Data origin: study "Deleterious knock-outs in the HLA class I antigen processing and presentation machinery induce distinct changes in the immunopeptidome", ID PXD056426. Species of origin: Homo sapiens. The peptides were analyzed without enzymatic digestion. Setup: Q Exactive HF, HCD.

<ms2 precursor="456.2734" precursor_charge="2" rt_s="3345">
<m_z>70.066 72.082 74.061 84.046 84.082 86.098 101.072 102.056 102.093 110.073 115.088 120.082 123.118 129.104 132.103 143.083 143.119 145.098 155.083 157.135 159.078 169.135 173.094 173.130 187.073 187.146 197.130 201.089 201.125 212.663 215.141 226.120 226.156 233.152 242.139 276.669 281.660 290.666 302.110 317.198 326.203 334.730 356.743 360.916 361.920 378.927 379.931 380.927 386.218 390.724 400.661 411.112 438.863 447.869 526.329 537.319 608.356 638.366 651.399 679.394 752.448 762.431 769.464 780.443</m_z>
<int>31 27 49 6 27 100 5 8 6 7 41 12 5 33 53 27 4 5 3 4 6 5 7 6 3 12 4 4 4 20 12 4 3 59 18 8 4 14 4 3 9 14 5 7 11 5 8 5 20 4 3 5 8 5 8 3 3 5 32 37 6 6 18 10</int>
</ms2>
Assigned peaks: y1 = 132.10 | y2 = 233.15 | y5 = 526.33 | y7 = 769.46 | b2 = 143.08 | b4 = 386.22 | b5(2+) = 242.14 | b6(2+) = 290.67 | b7 = 679.39 | b8 = 780.44 | b8(2+) = 390.72 | y2-H2O = 215.14 | b6-H2O(2+) = 281.66 | b8-H2O = 762.43 | a2 = 115.09 | a7 = 651.40 | a8 = 752.45 | int AS = 159.08 | int PV-CO = 169.14 | int VT-CO = 173.13 | int PV = 197.13 | int VT = 201.13 | P immonium = 70.07 | V immonium = 72.08 | T immonium = 74.06 | L/I immonium = 86.10
What it could be:
1. AASRPPVTL: 99%
Molecular formula: C40H70N12O12
Monoisotopic mass: 910.5236 Da
Mass error: +9.5 ppm
Cleavages seen: 6 of 8
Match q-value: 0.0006
Order not shown by the fragments: S3-R4